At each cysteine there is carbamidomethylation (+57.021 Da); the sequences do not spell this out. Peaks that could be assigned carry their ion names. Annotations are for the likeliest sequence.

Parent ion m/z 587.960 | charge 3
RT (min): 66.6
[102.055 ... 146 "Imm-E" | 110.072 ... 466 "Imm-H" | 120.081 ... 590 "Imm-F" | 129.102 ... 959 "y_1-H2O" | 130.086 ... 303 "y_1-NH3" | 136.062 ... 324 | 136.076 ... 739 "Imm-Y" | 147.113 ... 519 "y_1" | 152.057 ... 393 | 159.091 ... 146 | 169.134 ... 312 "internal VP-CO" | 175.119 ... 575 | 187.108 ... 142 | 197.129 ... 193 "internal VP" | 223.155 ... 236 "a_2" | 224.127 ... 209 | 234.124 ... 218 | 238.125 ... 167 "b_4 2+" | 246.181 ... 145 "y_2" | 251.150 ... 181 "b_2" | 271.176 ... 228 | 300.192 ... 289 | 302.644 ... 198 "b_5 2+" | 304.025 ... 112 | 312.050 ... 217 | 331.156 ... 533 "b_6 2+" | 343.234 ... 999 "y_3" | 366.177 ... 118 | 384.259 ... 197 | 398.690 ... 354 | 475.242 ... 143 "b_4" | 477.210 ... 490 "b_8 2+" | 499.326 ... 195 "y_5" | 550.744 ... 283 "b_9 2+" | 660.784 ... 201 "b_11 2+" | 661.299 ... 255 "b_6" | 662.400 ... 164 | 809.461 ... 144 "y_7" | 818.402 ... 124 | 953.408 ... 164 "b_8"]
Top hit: HISHEGYEFYGVPVK (near certain)
Molecular formula: C83H116N20O23
Explained intensity: 69%
Bond coverage: 11 of 14
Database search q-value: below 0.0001
Residues whose order the peaks leave open: H1-I2, S3-H4, Y7-E8

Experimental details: Organism: Helicobacter cinaedi CCUG 18818 = ATCC BAA-847. Sample conditions: strain: ATCC BAA-847. Cleaved with trypsin. Spectra were acquired on Q Exactive HF.